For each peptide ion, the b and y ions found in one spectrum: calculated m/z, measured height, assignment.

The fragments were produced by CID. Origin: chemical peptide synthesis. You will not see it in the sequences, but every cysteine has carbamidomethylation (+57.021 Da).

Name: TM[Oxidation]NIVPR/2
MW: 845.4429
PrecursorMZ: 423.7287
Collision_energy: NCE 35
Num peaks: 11
175.119 3 y1
249.090 29 b2
272.172 62 y2
363.133 10 b3
371.240 61 y3
373.205 8 y6²⁺
476.217 36 b4
484.324 15 y4
575.286 21 b5
598.367 100 y5
745.403 1 y6

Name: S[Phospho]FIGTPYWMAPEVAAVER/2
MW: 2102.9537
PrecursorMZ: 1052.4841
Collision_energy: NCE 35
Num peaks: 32
304.162 2 y2
403.230 5 y3
428.158 13 b3
471.256 4 y9²⁺
474.267 9 y4
545.304 14 y5
586.227 8 b5
629.816 2 y11²⁺
644.373 7 y6
683.280 1 b6
711.348 2 y12²⁺
759.874 16 y13²⁺
773.415 3 y7
810.398 14 y14²⁺
838.909 19 y15²⁺
846.343 4 b7
870.468 100 y8
895.451 13 y16²⁺
941.505 82 y9
968.985 5 y17²⁺
1032.423 6 b8
1072.546 43 y10
1163.463 3 b9
1234.500 5 b10
1258.625 31 y11
1421.688 5 y12
1460.596 1 b12
1518.741 74 y13
1619.789 2 y14
1676.810 11 y15
1800.807 3 b16
1929.849 3 b17

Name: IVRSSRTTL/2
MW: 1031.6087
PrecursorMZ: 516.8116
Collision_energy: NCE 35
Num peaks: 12
213.160 2 b2
233.150 1 y2
350.217 7 b6²⁺
369.261 4 b3
400.741 3 b7²⁺
410.735 4 y7²⁺
451.264 6 b8²⁺
456.293 1 b4
460.270 100 y8²⁺
490.298 2 y4
577.330 2 y5
664.362 10 y6

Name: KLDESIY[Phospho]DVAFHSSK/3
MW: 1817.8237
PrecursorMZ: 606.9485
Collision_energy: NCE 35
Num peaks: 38
229.622 4 y4²⁺
234.145 6 y2
242.186 3 b2
243.632 1 b4²⁺
303.156 13 y5²⁺
321.177 30 y3
338.674 20 y6²⁺
343.690 2 b6²⁺
357.213 13 b3
388.208 44 y7²⁺
445.722 6 y8²⁺
458.236 33 y4
465.204 7 b7²⁺
486.256 9 b4
522.718 24 b8²⁺
567.237 28 y9²⁺
572.252 14 b9²⁺
573.288 8 b5
605.304 2 y5
623.779 4 y10²⁺
667.295 24 y11²⁺
676.341 94 y6
681.305 3 b11²⁺
686.372 36 b6
731.816 26 y12²⁺
749.834 12 b12²⁺
775.410 15 y7
789.330 57 y13²⁺
793.350 6 b13²⁺
836.866 12 b14²⁺
845.872 100 y14²⁺
890.437 16 y8
929.402 8 b7
1044.429 69 b8
1133.466 8 y9
1143.497 15 b9
1214.534 10 b10
1361.602 5 b11

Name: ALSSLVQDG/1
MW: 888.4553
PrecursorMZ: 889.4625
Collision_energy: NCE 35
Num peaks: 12
272.160 1 b3
319.125 4 y3
359.193 4 b4
418.193 9 y4
472.277 28 b5
531.277 5 y5
571.345 76 b6
618.309 11 y6
699.404 51 b7
705.341 19 y7
814.430 100 b8
818.425 4 y8

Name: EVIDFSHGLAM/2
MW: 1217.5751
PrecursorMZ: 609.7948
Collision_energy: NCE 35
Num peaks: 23
221.095 58 y2
229.118 15 b2
308.150 1 y6²⁺
342.202 5 b3
391.201 3 y4
439.197 24 y8²⁺
443.209 4 b8²⁺
457.229 5 b4
495.739 33 y9²⁺
499.751 7 b9²⁺
528.260 14 y5
535.269 40 b10²⁺
545.273 6 y10²⁺
604.298 1 b5
615.292 6 y6
691.330 2 b6
762.360 21 y7
828.389 3 b7
877.387 36 y8
990.471 38 y9
998.494 100 b9
1069.531 54 b10
1089.540 1 y10

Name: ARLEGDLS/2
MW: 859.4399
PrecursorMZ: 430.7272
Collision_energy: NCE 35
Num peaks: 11
219.134 7 y2
228.146 3 b2
321.664 1 b6²⁺
341.230 1 b3
378.206 88 b7²⁺
391.182 3 y4
470.272 9 b4
527.294 1 b5
633.309 3 y6
642.321 26 b6
755.405 100 b7